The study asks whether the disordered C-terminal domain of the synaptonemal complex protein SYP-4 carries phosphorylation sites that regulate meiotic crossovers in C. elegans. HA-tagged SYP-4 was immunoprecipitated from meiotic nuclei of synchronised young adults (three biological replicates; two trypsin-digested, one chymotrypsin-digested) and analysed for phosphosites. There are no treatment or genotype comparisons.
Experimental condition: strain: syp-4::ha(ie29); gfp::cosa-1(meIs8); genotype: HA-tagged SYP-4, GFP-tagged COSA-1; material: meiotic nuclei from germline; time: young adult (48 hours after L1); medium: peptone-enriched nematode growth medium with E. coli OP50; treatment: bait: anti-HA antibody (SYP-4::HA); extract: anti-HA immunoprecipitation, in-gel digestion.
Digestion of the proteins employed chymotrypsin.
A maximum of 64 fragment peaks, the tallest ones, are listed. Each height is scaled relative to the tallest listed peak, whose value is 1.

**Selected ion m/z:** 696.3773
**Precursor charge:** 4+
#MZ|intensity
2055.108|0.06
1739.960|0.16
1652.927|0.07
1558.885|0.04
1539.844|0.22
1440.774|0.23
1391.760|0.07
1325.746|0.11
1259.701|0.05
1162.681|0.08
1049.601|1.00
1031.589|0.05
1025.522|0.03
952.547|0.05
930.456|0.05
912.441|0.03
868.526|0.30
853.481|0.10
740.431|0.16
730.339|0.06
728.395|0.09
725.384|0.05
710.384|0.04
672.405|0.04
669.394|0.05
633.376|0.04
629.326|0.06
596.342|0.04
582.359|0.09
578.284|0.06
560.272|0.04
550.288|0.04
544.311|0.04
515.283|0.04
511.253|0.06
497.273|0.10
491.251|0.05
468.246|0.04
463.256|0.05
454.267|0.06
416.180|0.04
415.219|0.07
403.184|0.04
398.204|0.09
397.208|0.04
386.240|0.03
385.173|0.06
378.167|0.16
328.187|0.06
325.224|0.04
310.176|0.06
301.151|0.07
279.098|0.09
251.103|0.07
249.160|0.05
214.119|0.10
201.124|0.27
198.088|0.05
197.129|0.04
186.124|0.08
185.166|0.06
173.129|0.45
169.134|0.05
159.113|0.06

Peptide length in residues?
Number of residues: 25.

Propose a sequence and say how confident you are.
SLQSVNVSDISLVDYIPVKEKSAKY, confident

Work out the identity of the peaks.
310.176 [y(2)]; 468.246 [y(4)]; 596.342 [y(5)]; 725.384 [y(6)]; 853.481 [y(7)]; 952.547 [y(8)]; 1049.601 [y(9)]; 1162.681 [y(10)]; 1325.746 [y(11)]; 1440.774 [y(12)]; 1539.844 [y(13)]; 1652.927 [y(14)]; 1739.960 [y(15)]; 2055.108 [y(18)]; 201.124 [b(2)]; 515.283 [b(5)]; 629.326 [b(6)]; 728.395 [b(7)]; 930.456 [b(9)]; 1031.589 [y(9)-H2O]; 398.204 [b(4)-H2O]; 497.273 [b(5)-H2O]; 710.384 [b(7)-H2O]; 912.441 [b(9)-H2O]; 1025.522 [b(10)-H2O]; 173.129 [a(2)]; 169.134 [internal-PV-CO]; 186.124 [internal-VN-CO]; 197.129 [internal-PV]; 214.119 [internal-VN]; 251.103 [internal-DY-CO]; 279.098 [internal-DY]; 301.151 [internal-SVN]; 325.224 [internal-PVK]; 328.187 [internal-LVD]; 378.167 [internal-VDY]; 386.240 [internal-KEK]; 403.184 [internal-SDIS]; 415.219 [internal-VSDI]; 416.180 [internal-NVSD]; 454.267 [internal-PVKE]; 491.251 [internal-LVDY]; 582.359 [internal-PVKEK]; 669.394 [internal-PVKEKS]

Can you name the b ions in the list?
b2, b5, b6, b7 and b9.